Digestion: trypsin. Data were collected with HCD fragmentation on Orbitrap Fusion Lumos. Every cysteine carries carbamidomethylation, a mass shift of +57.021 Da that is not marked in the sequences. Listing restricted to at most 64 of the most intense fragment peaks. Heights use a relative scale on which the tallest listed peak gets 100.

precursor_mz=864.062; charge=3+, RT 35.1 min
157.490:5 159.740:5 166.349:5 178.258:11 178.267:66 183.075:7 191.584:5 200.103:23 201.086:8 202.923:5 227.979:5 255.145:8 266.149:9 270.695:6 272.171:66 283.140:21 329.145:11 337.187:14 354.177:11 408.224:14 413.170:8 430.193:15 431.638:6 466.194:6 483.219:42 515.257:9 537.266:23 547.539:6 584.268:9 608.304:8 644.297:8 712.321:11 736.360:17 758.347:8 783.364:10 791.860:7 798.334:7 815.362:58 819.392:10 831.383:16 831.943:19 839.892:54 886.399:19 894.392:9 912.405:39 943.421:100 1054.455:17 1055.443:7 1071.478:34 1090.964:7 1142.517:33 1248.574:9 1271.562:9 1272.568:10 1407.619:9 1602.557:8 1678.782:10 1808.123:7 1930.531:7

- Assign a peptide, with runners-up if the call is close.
  - AQETPGQAEPPAAAEAQGAGNENEPR, firm, 99%

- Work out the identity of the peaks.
  - 183.075: b2-NH3
- 200.103: b2
- 201.086: int AE
- 255.145: y2-NH3
- 266.149: int PPA
- 272.171: y2
- 283.140: int PGQ
- 329.145: b3
- 337.187: int PPAA
- 354.177: int PGQA
- 408.224: int PPAAA
- 413.170: b4-NH3
- 430.193: b4
- 483.219: int PGQAE
- 515.257: y4
- 537.266: int PPAAAE
- 584.268: b6
- 644.297: y5
- 712.321: b7
- 758.347: y6
- 783.364: b8
- 798.334: y7-NH3
- 815.362: y7
- 831.383: y17-NH3²⁺
- 839.892: y17²⁺
- 886.399: y8
- 894.392: b9-H2O
- 912.405: b9
- 943.421: y9
- 1054.455: y10-NH3
- 1071.478: y10
- 1142.517: y11
- 1248.574: b13
- 1271.562: y12
- 1272.568: y12 isotope
- 1678.782: y17

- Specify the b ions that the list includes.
  b2, b3, b4, b6, b7, b8, b9 and b13.